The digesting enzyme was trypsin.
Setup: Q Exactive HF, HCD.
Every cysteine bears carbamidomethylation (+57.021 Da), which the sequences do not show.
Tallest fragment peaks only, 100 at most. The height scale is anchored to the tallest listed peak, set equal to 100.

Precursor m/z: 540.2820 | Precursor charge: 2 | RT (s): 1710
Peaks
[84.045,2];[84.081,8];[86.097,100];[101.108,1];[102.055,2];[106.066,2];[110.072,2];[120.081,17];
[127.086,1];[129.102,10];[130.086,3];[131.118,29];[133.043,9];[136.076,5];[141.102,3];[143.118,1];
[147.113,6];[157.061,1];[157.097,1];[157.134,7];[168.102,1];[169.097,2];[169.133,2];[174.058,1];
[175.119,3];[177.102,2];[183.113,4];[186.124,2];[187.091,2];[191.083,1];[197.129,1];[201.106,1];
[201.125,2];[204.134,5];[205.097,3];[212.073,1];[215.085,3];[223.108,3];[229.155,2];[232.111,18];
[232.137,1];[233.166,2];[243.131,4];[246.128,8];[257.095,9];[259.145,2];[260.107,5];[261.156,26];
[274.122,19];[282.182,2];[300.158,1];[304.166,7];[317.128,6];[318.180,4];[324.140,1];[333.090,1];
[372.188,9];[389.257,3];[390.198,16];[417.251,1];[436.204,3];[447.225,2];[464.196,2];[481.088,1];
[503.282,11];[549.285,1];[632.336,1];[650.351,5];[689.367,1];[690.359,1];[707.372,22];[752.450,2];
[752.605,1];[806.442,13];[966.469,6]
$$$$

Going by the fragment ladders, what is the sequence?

Precursor m/z = 540.2820, charge = 2+, neutral mass = 1078.549 Da.

Beginning at water plus a proton (19.018), read the y ions from the C-terminus:
y1 147.113: +128.095 = K
y2 204.134: +57.021 = G
y3 261.156: +57.022 = G
y4 390.198: +129.042 = E
y5 503.282: +113.084 = L/I
y6 650.351: +147.069 = F
y7 707.372: +57.021 = G
y8 806.442: +99.070 = V
y9 966.469: +160.027 = C(+57.02)
From the last y ion up to MH+: 113.09 = L/I

From the N-terminus, the b series, with one proton (1.007) as its origin:
b2 274.122: +273.115 = tentatively C(+57.02) + L/I, or S + W, order unknown
b? 690.359: +416.237 = a gap that this step does not resolve

We match the spectrum to ICVGFLEGGK, calculated mass 1078.548 Da. These steps cannot tell L from I.

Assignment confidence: 99%
Assignments:
147.113: y1
204.134: y2
261.156: y3
390.198: y4
503.282: y5
650.351: y6
707.372: y7
806.442: y8
966.469: y9
274.122: b2
690.359: b6
129.102: y1-H2O
130.086: y1-NH3
186.124: y2-H2O
372.188: y4-H2O
632.336: y6-H2O
689.367: y7-H2O
246.128: a2
157.097: internal VG
177.102: internal GF-CO
205.097: internal GF
232.111: internal CV-CO
260.107: internal CV
304.166: internal VGF
317.128: internal CVG
318.180: internal GFL
417.251: internal VGFL
447.225: internal GFLE
464.196: internal CVGF
84.045: imm E-H2O
84.081: imm K-NH3
86.097: imm L/I
101.108: imm K
102.055: imm E
120.081: imm F
133.043: imm C(cam)